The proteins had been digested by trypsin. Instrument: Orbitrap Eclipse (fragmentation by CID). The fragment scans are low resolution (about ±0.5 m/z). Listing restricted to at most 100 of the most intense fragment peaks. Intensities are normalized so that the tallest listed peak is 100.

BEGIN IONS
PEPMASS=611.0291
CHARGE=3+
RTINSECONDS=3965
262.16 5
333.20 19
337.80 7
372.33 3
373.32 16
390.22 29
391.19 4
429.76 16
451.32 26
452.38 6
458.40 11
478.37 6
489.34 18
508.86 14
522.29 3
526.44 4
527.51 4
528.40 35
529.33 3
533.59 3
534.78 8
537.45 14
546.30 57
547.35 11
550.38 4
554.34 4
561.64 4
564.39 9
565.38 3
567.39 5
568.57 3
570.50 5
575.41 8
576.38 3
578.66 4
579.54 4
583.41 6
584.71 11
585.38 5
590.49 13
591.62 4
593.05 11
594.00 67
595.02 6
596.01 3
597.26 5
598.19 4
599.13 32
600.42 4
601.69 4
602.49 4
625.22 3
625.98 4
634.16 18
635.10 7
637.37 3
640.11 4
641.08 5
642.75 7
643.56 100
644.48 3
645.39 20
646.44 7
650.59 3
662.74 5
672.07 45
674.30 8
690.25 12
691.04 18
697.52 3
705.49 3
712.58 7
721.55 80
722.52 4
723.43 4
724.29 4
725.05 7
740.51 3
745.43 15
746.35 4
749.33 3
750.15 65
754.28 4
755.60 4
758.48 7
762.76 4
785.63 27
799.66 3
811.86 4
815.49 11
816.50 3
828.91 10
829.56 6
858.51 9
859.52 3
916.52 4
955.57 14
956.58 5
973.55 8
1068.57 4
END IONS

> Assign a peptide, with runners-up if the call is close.
(tmtpro)-AAGAVALGTGLVGVGASR
Chance of being right: 99%

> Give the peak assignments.
mz,ion
262.16,y2
333.20,y3
390.22,y4
489.34,y5
546.30,y6
645.39,y7
758.48,y8
815.49,y9
916.52,y10
973.55,y11
575.41,b4
745.43,b6
858.51,b7
429.76,b7++
508.86,b9++
537.45,b10++
594.00,b11++
643.56,b12++
672.07,b13++
721.55,b14++
750.15,b15++
785.63,b16++
828.91,b17++
955.57,y11-H2O
534.78,y12-H2O++
528.40,b10-H2O++
373.32,b6++ or y4-NH3
391.19,y4 iso1
547.35,y6 iso1
576.38,b4 iso1
746.35,b6 iso1
816.50,y9 iso1
859.52,b7 iso1
956.58,y11-H2O iso1

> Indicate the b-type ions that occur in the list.
b4, b6, b7, b9, b10, b11, b12, b13, b14, b15, b16 and b17.

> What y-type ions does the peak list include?
y2, y3, y4, y5, y6, y7, y8, y9, y10 and y11.